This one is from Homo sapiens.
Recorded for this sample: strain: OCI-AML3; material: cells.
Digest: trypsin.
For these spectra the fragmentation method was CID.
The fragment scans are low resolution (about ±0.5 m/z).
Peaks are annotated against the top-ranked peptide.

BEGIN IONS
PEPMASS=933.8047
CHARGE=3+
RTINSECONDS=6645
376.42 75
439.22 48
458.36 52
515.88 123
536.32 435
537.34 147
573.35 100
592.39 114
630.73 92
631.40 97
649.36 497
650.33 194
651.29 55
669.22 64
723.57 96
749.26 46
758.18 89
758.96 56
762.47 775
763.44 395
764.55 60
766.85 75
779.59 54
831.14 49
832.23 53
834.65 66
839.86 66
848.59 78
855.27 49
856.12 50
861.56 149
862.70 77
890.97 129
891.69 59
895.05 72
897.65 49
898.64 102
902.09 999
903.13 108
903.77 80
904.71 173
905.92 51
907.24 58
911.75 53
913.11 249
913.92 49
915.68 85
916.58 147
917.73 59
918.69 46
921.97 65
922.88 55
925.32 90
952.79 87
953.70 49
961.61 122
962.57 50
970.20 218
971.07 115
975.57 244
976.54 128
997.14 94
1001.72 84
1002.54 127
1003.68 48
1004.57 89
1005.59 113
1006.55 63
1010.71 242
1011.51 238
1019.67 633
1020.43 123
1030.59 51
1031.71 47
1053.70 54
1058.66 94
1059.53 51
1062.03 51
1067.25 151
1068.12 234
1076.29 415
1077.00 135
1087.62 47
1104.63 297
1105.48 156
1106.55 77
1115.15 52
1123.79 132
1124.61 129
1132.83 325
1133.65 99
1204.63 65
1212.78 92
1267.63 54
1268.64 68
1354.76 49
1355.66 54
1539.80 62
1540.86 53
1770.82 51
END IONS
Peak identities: 376.42 = y1, 536.32 = y2, 649.36 = y3, 762.47 = y4, 861.56 = y5, 975.57 = y6, 1104.63 = y7, 1267.63 = y8, 1354.76 = y9, 1539.80 = y11, 592.39 = b3, 458.36 = b6++, 1030.59 = b7, 515.88 = b7++, 573.35 = b8++, 630.73 = b9++, 723.57 = b11++, 766.85 = b12++, 848.59 = b13++, 913.11 = b14++, 970.20 = b15++, 1019.67 = b16++, 1076.29 = b17++, 1132.83 = b18++, 1212.78 = b19++, 631.40 = y3-H2O, 1087.62 = y7-NH3, 1067.25 = b17-H2O++, 1002.54 = a7, 537.34 = y2 isotope, 650.33 = y3 isotope, 763.44 = y4 isotope, 862.70 = y5 isotope, 976.54 = y6 isotope, 1105.48 = y7 isotope, 1540.86 = y11 isotope
Leading candidate: FSK(tmt)PPEDDDANSYENVLIC(cam)K(tmt) - secure
Mods: a TMT 6/10/11-plex tag on K3, carbamidomethylation on C19 and a TMT 6/10/11-plex tag on K20 | Molecular formula: C117[13C]8H193N27[15N]2O41S | Theoretical neutral mass: 2798.3839 Da | Bond coverage: 14 of 19 | From protein: Linker for activation of T-cells family member 2 (LAT2, Q9GZY6) | Order not fixed by the main ion series: F1-K3, P4-E6, A10-N11